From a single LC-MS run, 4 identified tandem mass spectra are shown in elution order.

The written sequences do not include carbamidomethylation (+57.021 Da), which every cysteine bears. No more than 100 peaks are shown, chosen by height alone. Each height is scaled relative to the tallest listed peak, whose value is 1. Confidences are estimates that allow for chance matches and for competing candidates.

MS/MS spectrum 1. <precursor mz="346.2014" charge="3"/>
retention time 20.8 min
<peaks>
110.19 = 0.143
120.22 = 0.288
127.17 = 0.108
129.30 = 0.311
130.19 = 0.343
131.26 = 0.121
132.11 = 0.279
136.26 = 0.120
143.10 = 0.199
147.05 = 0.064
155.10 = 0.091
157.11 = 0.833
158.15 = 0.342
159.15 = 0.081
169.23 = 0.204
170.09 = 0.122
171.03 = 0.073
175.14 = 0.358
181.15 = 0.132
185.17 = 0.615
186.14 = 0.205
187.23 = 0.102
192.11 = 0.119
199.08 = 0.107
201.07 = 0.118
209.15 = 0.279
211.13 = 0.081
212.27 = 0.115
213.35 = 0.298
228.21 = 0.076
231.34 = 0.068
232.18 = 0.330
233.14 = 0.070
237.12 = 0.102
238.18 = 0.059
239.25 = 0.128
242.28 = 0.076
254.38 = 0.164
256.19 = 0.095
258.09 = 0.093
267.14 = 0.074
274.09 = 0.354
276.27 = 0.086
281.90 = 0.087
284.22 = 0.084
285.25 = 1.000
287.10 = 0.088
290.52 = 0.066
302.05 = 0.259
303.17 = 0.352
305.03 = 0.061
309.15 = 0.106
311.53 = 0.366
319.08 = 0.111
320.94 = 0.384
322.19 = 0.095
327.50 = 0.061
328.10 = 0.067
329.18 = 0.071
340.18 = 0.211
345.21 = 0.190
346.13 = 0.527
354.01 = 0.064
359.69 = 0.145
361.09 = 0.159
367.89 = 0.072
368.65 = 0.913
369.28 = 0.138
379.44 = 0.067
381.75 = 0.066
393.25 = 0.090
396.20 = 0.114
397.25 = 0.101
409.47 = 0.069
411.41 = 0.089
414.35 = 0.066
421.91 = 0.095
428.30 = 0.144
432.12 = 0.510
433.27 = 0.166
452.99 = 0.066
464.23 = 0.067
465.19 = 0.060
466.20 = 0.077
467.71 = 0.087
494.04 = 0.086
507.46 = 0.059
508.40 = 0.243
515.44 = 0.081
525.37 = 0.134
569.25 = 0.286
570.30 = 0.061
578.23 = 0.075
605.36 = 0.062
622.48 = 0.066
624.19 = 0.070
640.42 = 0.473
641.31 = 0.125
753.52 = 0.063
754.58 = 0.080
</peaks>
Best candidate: AIVLAHAEGR (confidence 0.99)
Cleavages seen: 7 of 9 | Precursor neutral mass: 1035.582 Da | Stretches of unproven order: A1-I2, A7-E8
Peak assignments:
285.25 → y5++
157.11 → y1-H2O or a2
185.17 → b2
432.12 → y4 or b9++
640.42 → y6
320.94 → y6++
175.14 → y1
303.17 → b6++
232.18 → y2
569.25 → y5
110.19 → imm. H
641.31 → y6 iso1
256.19 → a3
284.22 → b3
753.52 → y7
605.36 → b6
570.30 → y5 iso1

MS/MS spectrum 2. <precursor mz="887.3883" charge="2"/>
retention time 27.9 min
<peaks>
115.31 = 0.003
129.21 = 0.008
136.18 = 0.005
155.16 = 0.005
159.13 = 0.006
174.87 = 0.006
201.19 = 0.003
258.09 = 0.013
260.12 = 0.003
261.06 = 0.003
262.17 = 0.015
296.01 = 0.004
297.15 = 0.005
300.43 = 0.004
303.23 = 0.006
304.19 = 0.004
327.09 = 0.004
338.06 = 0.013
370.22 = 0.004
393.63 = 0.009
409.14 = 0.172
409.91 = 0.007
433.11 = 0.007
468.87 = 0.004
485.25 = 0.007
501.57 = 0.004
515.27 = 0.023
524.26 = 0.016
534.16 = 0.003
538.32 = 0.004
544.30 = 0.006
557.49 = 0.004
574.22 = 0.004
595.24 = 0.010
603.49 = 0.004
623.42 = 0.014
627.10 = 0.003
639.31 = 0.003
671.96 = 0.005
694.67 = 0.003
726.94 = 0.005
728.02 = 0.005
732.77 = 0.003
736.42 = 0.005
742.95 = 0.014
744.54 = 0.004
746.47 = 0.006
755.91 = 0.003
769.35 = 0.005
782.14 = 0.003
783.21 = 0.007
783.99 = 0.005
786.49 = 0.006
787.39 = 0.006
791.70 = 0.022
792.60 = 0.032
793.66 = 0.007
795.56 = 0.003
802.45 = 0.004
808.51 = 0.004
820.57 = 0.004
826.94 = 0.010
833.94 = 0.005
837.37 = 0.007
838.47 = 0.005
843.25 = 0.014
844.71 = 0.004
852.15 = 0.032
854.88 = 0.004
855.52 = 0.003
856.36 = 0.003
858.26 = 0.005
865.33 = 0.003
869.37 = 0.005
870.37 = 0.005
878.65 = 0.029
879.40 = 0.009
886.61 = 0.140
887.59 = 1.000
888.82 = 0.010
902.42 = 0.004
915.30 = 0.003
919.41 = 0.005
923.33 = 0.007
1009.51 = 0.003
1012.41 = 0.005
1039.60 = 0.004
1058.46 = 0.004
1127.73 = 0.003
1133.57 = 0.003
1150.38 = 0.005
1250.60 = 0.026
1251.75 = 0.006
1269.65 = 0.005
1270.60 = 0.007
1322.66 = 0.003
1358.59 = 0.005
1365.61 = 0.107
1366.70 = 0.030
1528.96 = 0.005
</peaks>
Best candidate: ASGSPETDRAYDDYRA (confidence 0.99)
Cleavages seen: 9 of 15 | From protein: Uncharacterized protein (TK0001_4452, A0A1P8QWA0) | Position in protein: 144-159 | Precursor neutral mass: 1772.762 Da | Stretches of unproven order: G3-S4, P5-E6, T7-D8, R9-A10, Y14-A16
Peak assignments:
409.14 → y3
1365.61 → b13
852.15 → y15++
1366.70 → b13 iso1
878.65 → p-H2O++
1250.60 → b12
515.27 → y8++
524.26 → y4
623.42 → y10++
159.13 → b2
1251.75 → b12 iso1
303.23 → b4
1012.41 → y8-NH3
136.18 → imm. Y
736.42 → y12++
802.45 → y6
808.51 → y14++
639.31 → y5

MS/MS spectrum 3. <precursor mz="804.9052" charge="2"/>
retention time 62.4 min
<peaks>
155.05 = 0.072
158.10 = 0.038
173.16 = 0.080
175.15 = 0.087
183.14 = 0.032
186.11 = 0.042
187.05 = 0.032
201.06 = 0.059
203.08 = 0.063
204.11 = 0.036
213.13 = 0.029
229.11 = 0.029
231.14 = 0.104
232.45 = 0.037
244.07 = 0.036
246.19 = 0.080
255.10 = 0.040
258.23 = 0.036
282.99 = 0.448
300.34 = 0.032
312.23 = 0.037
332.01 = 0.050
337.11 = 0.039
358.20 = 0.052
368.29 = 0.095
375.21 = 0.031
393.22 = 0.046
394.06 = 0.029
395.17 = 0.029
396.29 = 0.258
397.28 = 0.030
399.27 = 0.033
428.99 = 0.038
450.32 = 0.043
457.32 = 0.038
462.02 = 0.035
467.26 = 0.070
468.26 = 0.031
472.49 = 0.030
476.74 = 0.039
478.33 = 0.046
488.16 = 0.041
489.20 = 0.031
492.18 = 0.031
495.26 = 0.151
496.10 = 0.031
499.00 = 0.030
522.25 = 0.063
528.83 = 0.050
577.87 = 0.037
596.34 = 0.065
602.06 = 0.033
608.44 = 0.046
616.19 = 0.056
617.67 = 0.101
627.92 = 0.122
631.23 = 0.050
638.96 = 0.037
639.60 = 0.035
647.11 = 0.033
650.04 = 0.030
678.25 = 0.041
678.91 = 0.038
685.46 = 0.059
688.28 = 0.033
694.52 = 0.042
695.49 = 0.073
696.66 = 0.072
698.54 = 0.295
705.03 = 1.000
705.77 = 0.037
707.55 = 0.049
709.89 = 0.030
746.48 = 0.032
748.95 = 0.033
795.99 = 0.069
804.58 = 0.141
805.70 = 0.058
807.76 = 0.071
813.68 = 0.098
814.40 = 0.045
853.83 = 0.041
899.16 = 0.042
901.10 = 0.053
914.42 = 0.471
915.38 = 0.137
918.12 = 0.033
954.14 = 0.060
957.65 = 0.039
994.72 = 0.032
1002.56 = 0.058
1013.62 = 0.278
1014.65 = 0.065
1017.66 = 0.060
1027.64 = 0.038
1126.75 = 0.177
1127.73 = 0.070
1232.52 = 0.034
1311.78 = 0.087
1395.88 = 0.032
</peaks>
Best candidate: AEPGQLVTQYEFAR (confidence 0.99)
Cleavages seen: 12 of 13 | From protein: Phosphomethylpyrimidine synthase (thiC, A0AAX3WLL3) | Position in protein: 125-138 | Precursor neutral mass: 1607.796 Da | Stretches of unproven order: A1-E2
Peak assignments:
705.03 → y12++
914.42 → y7
1013.62 → y8
1126.75 → y9
915.38 → y7 iso1
627.92 → y10++
813.68 → y6
1311.78 → y11
175.15 → y1
246.19 → y2
173.16 → a2
695.49 → b7
1127.73 → y9 iso1
1014.65 → y8 iso1
596.34 → b6
522.25 → y4
201.06 → b2
685.46 → y5
393.22 → y3
183.14 → b2-H2O

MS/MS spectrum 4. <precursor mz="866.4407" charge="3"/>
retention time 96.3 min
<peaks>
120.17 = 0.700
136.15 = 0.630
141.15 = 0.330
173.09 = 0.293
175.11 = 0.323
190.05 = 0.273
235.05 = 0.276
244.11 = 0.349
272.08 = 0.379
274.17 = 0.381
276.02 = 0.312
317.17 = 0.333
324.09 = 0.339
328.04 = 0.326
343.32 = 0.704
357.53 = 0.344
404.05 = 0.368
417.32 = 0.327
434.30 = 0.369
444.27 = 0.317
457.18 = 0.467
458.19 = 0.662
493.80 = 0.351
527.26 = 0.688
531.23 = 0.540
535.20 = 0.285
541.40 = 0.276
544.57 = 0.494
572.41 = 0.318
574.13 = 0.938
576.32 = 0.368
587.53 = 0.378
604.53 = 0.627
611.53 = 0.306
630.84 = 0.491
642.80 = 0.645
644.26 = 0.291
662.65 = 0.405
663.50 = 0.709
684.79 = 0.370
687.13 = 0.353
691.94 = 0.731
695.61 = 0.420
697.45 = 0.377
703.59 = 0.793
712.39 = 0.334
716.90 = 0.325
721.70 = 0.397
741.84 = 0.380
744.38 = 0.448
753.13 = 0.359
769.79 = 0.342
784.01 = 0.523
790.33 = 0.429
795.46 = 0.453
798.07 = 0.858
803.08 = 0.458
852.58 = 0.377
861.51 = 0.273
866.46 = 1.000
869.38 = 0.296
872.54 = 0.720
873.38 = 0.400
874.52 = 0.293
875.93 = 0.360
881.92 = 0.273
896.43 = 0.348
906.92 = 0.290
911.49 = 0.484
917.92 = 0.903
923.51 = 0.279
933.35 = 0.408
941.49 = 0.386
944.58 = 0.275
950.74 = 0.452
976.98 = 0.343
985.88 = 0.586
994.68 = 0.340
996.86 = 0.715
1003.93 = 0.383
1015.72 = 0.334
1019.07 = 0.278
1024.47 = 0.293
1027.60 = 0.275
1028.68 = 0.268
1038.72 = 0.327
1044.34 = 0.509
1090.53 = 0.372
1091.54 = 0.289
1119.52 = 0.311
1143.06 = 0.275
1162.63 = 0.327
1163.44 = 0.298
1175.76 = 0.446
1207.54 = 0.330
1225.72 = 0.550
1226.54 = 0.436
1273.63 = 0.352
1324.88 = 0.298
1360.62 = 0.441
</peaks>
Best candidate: IGTVDFSNVEYVVGGGMAVQSAVAAR (confidence 0.90)
Cleavages seen: 10 of 25 | Precursor neutral mass: 2596.300 Da | Stretches of unproven order: I1-T3, V4-V9, E10-Y11, A18-V23
Peak assignments:
798.07 → b16++
872.54 → y9
120.17 → imm. F
136.15 → imm. Y
1225.72 → b11
1226.54 → b11 iso1
933.35 → b9
873.38 → y9 iso1
272.08 → b3
687.13 → y15++
1273.63 → y14
769.79 → b15++
712.39 → b13++
317.17 → y3
175.11 → y1

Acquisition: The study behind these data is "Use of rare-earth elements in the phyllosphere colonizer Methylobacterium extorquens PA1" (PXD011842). Biological source: Methylorubrum extorquens PA1. Protease for the digest: trypsin. The peptide ions were fragmented by HCD; the mass spectrometer was Orbitrap Fusion. Low-resolution MS/MS; allow 0.5 m/z on fragment masses.